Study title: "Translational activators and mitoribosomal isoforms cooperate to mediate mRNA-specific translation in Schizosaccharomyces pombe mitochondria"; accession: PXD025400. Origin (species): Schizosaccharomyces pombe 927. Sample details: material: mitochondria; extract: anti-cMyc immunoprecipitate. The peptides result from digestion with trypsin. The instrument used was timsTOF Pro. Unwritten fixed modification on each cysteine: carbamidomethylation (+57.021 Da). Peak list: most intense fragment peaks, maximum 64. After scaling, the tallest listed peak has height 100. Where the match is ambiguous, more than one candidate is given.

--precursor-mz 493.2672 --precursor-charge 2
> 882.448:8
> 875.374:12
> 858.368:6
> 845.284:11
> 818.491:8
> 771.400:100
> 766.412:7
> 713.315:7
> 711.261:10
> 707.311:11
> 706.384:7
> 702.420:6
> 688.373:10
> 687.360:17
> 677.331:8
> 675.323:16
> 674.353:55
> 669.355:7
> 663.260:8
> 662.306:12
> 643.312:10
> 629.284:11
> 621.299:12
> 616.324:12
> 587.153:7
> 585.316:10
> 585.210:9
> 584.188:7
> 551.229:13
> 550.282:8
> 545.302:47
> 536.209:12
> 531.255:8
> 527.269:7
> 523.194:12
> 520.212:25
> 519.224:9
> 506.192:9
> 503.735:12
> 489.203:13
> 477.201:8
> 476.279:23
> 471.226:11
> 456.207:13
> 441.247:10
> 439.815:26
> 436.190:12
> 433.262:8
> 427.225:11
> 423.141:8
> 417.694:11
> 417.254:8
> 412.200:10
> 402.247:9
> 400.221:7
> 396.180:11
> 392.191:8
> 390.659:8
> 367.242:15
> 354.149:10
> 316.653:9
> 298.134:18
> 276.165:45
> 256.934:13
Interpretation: ITPEQLER
Confidence: 90%
Molecular formula: C42H72N12O15 | Theoretical neutral mass: 984.5240 Da | Backbone bonds with an ion: 3 of 7 | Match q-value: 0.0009 | Measured neutral mass: 984.520 Da | Order not shown by the fragments: I1-T2, Q5-R8
Ion assignments: {"y6": 771.400, "y5": 674.353, "y4": 545.302, "int. TPEQ": 456.207, "y3-NH3": 400.221}